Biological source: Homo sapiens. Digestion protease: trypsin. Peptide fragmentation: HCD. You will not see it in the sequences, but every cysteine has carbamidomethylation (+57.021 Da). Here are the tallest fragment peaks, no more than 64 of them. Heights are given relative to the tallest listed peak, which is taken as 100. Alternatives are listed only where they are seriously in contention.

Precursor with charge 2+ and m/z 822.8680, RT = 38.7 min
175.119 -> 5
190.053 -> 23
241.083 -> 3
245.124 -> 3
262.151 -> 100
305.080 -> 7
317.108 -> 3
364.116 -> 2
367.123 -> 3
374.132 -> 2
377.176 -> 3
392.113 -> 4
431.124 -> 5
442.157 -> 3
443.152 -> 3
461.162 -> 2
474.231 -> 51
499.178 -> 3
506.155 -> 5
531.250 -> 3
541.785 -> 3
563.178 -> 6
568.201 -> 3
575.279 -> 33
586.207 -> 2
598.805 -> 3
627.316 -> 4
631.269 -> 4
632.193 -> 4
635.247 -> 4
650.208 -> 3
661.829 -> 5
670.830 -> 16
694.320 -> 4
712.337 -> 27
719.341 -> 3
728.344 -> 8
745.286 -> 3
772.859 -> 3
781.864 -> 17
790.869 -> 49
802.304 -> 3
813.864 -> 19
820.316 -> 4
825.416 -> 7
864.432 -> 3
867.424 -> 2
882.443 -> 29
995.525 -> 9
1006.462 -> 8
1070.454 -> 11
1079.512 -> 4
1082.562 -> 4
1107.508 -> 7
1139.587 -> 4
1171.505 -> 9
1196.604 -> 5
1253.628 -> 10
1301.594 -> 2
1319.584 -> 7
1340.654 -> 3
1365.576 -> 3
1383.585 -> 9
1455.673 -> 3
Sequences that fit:
* [Acetyl]-M[Oxidation]DSGGGSLGLHTPDSR, probability 0.99
PTMs: acetylation on the N-terminus and oxidation on M1
Formula: C65H105N21O27S
Calculated monoisotopic mass: 1643.7209 Da
Precursor mass error: +0.3 ppm
Cleavages seen: 15 of 15
Source protein: Zinc finger protein 711 (ZNF711, Q9Y462)
Residues: 1-16
Species: Homo sapiens
Precursor neutral mass: 1643.721 Da
Peak assignments: y1 (175.119); b1 (190.053); b2-CH4SO (241.083); y2-NH3 (245.124); y2 (262.151); b2 (305.080); internal DSGG (317.108); a3 (364.116); y3 (377.176); b3 (392.113); b4-H2O (431.124); b5-CH4SO (442.157); y4 (474.231); b6-CH4SO (499.178); b5 (506.155); y10^2 (541.785); b6 (563.178); y5 (575.279); b7-CH4SO (586.207); y12^2 (598.805); y13^2 (627.316); b7-H2O (632.193); b7 (650.208); y14-H2O^2 (661.829); y14^2 (670.830); y6-H2O (694.320); y6 (712.337); y15-H2O^2 (719.341); y15^2 (728.344); b8-H2O (745.286); parent-CH4SO^2 (790.869); b9-H2O (802.304); parent-H2O^2 (813.864); b9 (820.316); y7 (825.416); y8-H2O (864.432); y8 (882.443); y9 (995.525); b11-CH4SO (1006.462); b11 (1070.454); y10 (1082.562); b12-CH4SO (1107.508); y11 (1139.587); b12 (1171.505); y12 (1196.604); y13 (1253.628); b14-CH4SO (1319.584); y14 (1340.654); b14-H2O (1365.576); b14 (1383.585); y15 (1455.673)